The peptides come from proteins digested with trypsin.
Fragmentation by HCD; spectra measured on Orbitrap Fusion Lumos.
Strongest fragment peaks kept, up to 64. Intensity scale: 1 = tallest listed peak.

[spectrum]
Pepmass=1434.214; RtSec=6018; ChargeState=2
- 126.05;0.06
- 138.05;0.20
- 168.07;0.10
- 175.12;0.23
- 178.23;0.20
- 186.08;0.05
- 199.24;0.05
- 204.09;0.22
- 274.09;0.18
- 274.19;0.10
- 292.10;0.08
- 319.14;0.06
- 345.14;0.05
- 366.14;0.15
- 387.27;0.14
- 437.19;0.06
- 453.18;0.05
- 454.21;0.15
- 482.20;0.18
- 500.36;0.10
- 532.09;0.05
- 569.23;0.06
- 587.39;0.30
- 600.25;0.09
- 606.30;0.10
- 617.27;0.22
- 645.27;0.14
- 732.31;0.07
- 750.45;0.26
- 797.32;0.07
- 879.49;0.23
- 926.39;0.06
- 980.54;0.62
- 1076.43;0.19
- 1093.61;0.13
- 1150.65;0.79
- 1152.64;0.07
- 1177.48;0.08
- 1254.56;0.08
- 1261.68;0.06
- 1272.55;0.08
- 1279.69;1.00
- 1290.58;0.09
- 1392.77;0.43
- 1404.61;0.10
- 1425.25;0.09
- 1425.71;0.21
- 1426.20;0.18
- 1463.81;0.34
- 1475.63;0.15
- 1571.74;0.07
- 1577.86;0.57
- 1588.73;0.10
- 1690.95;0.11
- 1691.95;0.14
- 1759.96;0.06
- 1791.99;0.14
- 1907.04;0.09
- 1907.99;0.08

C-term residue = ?
Arginine (R).

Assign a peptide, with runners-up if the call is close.
YGGGFYSTQDTINAIEGLTEYSLLVR
ID confidence: 99%

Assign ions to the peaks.
y1 175.12
y2 274.19
y3 387.27
y4 500.36
y5 587.39
y6 750.45
y7 879.49
y8 980.54
y9 1093.61
y10 1150.65
y11 1279.69
y12 1392.77
y13 1463.81
y14 1577.86
y15 1690.95
y16 1791.99
y17 1907.04
b5 482.20
b6 645.27
b7 732.31
b10 1076.43
b11 1177.48
b12 1290.58
b13 1404.61
b14 1475.63
b15 1588.73
y11-18 1261.68
b12-18 1272.55
a5 454.21
a6 617.27
parent-17^2 1425.71
GGGF internal 319.14
TQD internal 345.14
y15 13C 1691.95

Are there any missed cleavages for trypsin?
No missed sites.

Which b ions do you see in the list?
b5, b6, b7, b10, b11, b12, b13, b14 and b15.

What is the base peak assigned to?
m/z 1279.69 corresponds to y11, i.e. the last 11 residues (EGLTEYSLLVR), charge 1+.

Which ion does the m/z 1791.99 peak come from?
What appears at m/z 1791.99 is y16, namely the last 16 residues (TINAIEGLTEYSLLVR), charge 1+.